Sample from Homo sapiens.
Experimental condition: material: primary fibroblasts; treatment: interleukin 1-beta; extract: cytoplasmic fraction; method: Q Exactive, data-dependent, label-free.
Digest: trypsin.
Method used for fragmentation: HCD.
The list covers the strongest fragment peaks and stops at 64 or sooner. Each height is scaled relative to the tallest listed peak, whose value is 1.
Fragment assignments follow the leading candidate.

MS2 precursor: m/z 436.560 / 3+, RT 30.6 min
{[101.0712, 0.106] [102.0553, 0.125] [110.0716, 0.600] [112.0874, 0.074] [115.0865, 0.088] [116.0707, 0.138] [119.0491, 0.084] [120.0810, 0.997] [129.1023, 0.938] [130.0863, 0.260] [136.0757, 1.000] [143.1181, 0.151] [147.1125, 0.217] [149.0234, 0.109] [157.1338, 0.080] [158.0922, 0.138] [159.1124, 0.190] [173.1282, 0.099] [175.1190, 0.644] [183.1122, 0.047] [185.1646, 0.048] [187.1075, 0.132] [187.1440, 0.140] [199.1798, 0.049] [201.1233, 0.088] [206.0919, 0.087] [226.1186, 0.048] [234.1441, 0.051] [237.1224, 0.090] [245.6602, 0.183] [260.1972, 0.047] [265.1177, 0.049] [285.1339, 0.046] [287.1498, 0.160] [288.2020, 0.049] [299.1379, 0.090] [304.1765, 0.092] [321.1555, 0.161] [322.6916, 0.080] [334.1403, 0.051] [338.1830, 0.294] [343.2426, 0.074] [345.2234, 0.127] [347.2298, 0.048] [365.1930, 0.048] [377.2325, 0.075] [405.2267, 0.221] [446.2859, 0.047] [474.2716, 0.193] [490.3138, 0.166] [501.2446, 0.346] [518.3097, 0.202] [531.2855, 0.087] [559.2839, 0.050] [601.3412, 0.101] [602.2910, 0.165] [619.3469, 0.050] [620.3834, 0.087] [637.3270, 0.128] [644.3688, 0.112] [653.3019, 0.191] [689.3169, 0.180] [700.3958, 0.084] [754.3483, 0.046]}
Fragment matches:
m/z 175.1190: y1
m/z 338.1830: y2
m/z 501.2446: y3
m/z 602.2910: y4
m/z 689.3169: y5
m/z 304.1765: b2
m/z 405.2267: b3
m/z 518.3097: b4
m/z 619.3469: b5
m/z 158.0922: y1-NH3
m/z 321.1555: y2-NH3
m/z 287.1498: b2-NH3
m/z 601.3412: b5-H2O
m/z 377.2325: a3
m/z 490.3138: a4
m/z 237.1224: int(TY-CO)
m/z 265.1177: int(TY)
m/z 112.0874: immonium R-NH3
m/z 120.0810: immonium F
m/z 136.0757: immonium Y
First choice: FRTITSTYYR (prob. 0.90)
Mods: none | Chemical formula: C60H90N16O17 | Calculated mass: 1306.6670 Da | Explained intensity: 48% | Backbone bonds with an ion: 8 of 9 | Protein match: Ras-related protein Rab-35 (RAB35, Q15286) | Residues: 70-79 | Protein's organism: Homo sapiens | Order not fixed by the main ion series: F1-R2